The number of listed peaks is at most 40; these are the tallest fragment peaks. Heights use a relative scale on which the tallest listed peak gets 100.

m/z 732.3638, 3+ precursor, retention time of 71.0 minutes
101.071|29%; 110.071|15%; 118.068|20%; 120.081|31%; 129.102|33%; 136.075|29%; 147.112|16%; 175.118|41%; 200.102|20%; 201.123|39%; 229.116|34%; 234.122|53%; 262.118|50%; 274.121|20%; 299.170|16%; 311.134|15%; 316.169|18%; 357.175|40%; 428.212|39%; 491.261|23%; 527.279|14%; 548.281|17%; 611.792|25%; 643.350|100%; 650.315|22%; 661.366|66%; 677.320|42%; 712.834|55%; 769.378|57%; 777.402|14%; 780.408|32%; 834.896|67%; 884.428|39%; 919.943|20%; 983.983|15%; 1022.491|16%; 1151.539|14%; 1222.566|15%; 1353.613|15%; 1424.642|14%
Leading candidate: VEQAVMLAMAENQHPNGTVR
Match probability: 0.99
Other contenders: none in contention
Formula: C91H151N29O30S2
Intensity explained: 69%
Bonds covered: 13 of 19
Observed mass: 2194.070 Da
What each peak is: 101.071: Q immonium; 110.071: H immonium; 175.118: y1; 200.102: int. QA; 201.123: a2; 229.116: b2; 274.121: int. AMA; 299.170: int. QAV; 316.169: int. MLA; 357.175: b3; 428.212: b4; 527.279: b5; 611.792: y11(2+); 643.350: y6; 677.320: y12(2+); 712.834: y13(2+); 769.378: y14(2+); 780.408: y7; 834.896: y15(2+); 884.428: y16(2+); 919.943: y17(2+); 983.983: y18(2+); 1022.491: y9; 1151.539: y10; 1222.566: y11; 1353.613: y12; 1424.642: y13

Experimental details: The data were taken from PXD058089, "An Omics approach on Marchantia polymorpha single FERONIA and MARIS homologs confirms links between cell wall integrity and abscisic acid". The analysed material came from Marchantia polymorpha. Sample details: run type: fraction series; material: thallus with rhizoids; pooled conditions: Tak-1, Tak-2, Mpfer-1, Mpmri-1; extract: strong cation exchange fractionation; fraction: SCX fraction 8. Cleaved with trypsin. Setup: Q Exactive Plus, HCD.